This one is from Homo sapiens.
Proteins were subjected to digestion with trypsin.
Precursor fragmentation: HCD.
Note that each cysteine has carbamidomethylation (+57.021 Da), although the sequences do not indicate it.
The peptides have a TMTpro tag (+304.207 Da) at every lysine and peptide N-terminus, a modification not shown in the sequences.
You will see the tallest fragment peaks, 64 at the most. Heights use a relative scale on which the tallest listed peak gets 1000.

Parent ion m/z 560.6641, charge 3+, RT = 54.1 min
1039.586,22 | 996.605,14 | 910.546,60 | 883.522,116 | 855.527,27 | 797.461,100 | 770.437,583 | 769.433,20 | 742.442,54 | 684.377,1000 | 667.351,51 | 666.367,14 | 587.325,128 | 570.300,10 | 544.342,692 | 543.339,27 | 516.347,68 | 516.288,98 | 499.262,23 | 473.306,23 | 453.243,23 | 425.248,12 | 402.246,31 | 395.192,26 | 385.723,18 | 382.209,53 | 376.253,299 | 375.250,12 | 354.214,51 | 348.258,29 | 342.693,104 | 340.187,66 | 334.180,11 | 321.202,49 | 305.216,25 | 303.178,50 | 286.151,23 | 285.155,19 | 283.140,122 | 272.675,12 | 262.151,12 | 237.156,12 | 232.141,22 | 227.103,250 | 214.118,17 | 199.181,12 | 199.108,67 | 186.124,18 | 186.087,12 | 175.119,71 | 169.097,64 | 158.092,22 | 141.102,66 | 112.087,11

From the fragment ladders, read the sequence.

The uncharged mass of the precursor at m/z 560.6641 (3+) is 1678.970 Da.

Start at 19.018 (water plus a proton) and follow the y series from the C-terminus:
y1 175.119: +156.101 = R
y2 232.141: +57.022 = G
y3 303.178: +71.037 = A
y4 402.246: +99.068 = V
y5 516.288: +114.042 = N
y6 587.325: +71.037 = A
y7 684.377: +97.052 = P
y8 797.461: +113.084 = L/I
y9 910.546: +113.085 = L/I
y10 1039.586: +129.040 = E
The gap from the last y ion to the whole peptide (MH+) is 640.39, which corresponds to residues not identified by this step

Reading from the N-terminal end, the b series starts at a proton (1.007):
b1 376.253: +375.246 = A with the terminal +304.21
b2 473.306: +97.053 = P
b3 544.342: +71.036 = A
b5 770.437: +226.095 = maybe E + P; order not shown
b6 883.522: +113.085 = L/I
b7 996.605: +113.083 = L/I

Given the precursor mass, the b ion at 544.342 and the y ion at 1039.586 break bonds that are 97.06 apart: P

It matches APAPELLPANVAGR, which is 1678.969 Da by calculation. Note that the steps do not separate L from I.

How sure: 99%
Peaks accounted for: 112.087: Imm-R-NH3 | 141.102: internal PA-CO | 158.092: y1-NH3 | 169.097: internal PA | 175.119: y1 | 186.087: internal AN | 186.124: internal NV-CO | 199.108: internal PE-CO | 214.118: internal NV | 227.103: internal PE | 232.141: y2 | 283.140: internal PAN | 285.155: internal ANV | 286.151: y3-NH3 | 303.178: y3 | 305.216: intact tag | 334.180: y7-NH3++ | 340.187: internal PEL | 342.693: y7++ | 348.258: a1 | 376.253: b1 | 382.209: internal PANV | 395.192: internal PAPE | 402.246: y4 | 453.243: internal PANVA | 473.306: b2 | 499.262: y5-NH3 | 516.288: y5 | 516.347: a3 | 544.342: b3 | 570.300: y6-NH3 | 587.325: y6 | 667.351: y7-NH3 | 684.377: y7 | 742.442: a5 | 770.437: b5 | 797.461: y8 | 855.527: a6 | 883.522: b6 | 910.546: y9 | 996.605: b7 | 1039.586: y10